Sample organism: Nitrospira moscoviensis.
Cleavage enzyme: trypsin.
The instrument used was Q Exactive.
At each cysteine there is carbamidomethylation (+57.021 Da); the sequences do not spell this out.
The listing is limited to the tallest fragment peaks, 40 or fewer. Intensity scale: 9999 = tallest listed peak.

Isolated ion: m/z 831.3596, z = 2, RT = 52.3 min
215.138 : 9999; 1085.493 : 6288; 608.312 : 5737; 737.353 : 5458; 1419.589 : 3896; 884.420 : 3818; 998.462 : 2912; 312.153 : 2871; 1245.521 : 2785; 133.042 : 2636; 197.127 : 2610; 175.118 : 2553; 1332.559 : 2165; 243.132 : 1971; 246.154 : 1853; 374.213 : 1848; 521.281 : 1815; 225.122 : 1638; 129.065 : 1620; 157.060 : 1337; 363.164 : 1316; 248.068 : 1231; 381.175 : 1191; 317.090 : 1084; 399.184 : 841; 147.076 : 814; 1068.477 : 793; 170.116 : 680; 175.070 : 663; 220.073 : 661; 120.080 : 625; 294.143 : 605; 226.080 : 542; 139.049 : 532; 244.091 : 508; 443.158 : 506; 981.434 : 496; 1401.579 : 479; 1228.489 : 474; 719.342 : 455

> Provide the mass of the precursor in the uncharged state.
1660.705 Da; that is (m/z − 1.00728) times 2.

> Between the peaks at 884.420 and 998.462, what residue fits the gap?
The gap comes to 114.042. The residue that fits is asparagine (N), residue mass 114.043.

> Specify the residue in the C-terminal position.
Arginine [R].

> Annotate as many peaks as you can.
y1+: 175.12
y2+: 246.15
y3+: 374.21
y4+: 521.28
y5+: 608.31
y6+: 737.35
y7+: 884.42
y8+: 998.46
y9+: 1085.49
y10+: 1245.52
y11+: 1332.56
y12+: 1419.59
b2+: 243.13
y6-H2O+: 719.34
y8-NH3+: 981.43
y9-NH3+: 1068.48
y10-NH3+: 1228.49
y12-H2O+: 1401.58
b2-H2O+: 225.12
b3-H2O+: 312.15
b4-H2O+: 399.18
a2+: 215.14
internal SS-CO: 147.08
internal SS-H2O: 157.06
internal SS: 175.07
internal SC-CO: 220.07
internal SC: 248.07
internal SFQ: 363.16
immonium F: 120.08
immonium C(cam): 133.04

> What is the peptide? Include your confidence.
1. EISSCSNFESFQAR (0.99)

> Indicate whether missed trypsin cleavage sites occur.
There are none.

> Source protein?
Serine--tRNA ligase (serS, A0A0K2GAW0), residues 348 to 361.

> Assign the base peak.
The identity of the m/z 215.138 peak is a2+: the first 2 residues (EI), charge 1+, minus CO.

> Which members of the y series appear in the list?
y1, y2, y3, y4, y5, y6, y7, y8, y9, y10, y11 and y12.